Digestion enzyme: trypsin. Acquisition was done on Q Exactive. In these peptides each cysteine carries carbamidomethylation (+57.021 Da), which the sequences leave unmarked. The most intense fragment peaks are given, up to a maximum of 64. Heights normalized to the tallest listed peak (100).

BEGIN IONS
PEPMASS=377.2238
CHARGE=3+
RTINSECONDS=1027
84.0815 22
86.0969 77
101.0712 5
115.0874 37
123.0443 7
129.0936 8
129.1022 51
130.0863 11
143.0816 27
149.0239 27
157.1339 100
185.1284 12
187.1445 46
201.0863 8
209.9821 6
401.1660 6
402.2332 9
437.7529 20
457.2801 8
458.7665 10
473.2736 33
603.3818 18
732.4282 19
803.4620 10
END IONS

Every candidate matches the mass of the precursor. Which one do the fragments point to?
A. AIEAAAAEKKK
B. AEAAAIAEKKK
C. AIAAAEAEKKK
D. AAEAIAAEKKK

Which one? C, AIAAAEAEKKK. Matching b and y ions: 3 for A, 2 for B, 7 for C and 2 for D.

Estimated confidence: firm, 99%
Peak labels: 84.0815 = imm. K-NH3, 86.0969 = imm. L/I, 115.0874 = internal AA-CO, 129.1022 = y1-H2O, 130.0863 = y1-NH3, 143.0816 = internal AA, 157.1339 = a2, 185.1284 = b2, 201.0863 = internal AE, 401.1660 = internal AEAE, 402.2332 = y7++, 437.7529 = y8++, 457.2801 = internal AEKK, 473.2736 = y9++, 603.3818 = y5, 732.4282 = y6, 803.4620 = y7